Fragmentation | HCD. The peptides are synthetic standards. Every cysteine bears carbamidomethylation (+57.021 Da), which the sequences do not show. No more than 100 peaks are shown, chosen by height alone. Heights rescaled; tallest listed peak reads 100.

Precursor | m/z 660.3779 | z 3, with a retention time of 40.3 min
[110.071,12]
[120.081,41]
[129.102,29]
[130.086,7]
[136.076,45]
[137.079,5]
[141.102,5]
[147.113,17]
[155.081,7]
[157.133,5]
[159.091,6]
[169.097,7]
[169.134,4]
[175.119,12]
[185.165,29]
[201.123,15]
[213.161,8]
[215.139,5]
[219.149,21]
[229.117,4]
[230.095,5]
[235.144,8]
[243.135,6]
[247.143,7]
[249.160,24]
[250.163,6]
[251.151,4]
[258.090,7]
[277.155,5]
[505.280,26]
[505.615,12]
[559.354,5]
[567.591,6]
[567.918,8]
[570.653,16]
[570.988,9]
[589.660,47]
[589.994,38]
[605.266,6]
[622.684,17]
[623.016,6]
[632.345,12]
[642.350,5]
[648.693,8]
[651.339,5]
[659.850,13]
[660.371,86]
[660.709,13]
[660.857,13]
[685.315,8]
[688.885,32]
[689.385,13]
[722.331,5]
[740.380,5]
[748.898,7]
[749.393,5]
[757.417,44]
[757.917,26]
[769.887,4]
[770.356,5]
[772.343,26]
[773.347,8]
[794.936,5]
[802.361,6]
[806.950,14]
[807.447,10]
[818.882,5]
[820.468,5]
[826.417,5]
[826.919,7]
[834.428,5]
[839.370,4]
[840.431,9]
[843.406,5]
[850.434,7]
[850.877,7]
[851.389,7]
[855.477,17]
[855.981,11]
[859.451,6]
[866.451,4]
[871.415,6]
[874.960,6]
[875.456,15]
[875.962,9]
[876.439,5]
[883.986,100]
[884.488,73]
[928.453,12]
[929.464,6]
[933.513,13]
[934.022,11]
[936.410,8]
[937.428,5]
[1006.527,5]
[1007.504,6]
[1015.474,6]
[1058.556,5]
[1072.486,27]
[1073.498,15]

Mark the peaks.
  175.12 y1 +R
  559.35 y5
  820.47 y8 +GGF
  1006.53 y10 +GE
  632.35 y12^2+ +TR
  688.89 y13^2+ +L
  757.42 y14^2+ +H
  806.95 y15^2+ +V
  855.48 y16^2+ +P
  570.65 y16^3+
  883.99 y17^2+ +G
  589.66 y17^3+
  933.51 y18^2+ +V
  622.68 y18^3+
  213.16 b2 +LV
  748.90 y14-NH3^2+
  185.17 a2
  110.07 immonium H
  120.08 immonium F
  570.99 y16^3+ M+1
  589.99 y17^3+ M+1
  623.02 y18^3+ M+1
  689.39 y13^2+ M+1
  749.39 y14-NH3^2+ M+1
  757.92 y14^2+ M+1
  807.45 y15^2+ M+1
  855.98 y16^2+ M+1
  884.49 y17^2+ M+1
  934.02 y18^2+ M+1

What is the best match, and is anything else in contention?
LVGPVHLTRGEGGFGLTLR
Conf.: 0.99